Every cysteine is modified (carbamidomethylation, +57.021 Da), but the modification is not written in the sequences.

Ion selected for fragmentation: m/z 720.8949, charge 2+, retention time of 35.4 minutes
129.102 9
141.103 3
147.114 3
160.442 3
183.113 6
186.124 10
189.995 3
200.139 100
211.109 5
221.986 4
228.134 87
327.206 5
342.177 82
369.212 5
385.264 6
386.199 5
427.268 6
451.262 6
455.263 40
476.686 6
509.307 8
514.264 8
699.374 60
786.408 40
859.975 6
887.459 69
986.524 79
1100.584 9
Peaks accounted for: y1-H2O+ at 129.102 | y1+ at 147.114 | a2+ at 200.139 | b2-NH3+ at 211.109 | b2+ at 228.134 | b3+ at 342.177 | y3-NH3+ at 386.199 | a4+ at 427.268 | b4+ at 455.263 | y4-NH3+ at 514.264 | y6+ at 699.374 | y7+ at 786.408 | y8+ at 887.459 | y9+ at 986.524
Suggested sequence: NINIVTSPAQQQK [high]
Modified residues: none
Theoretical neutral mass: 1439.7732 Da
Error: +1.4 ppm
Precursor neutral mass: 1439.775 Da

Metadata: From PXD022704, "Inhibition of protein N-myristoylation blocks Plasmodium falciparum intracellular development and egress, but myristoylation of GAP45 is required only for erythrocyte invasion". The sample analysed here came from Plasmodium falciparum 3D7. Protein cleavage by trypsin. The peptides were measured on Q Exactive.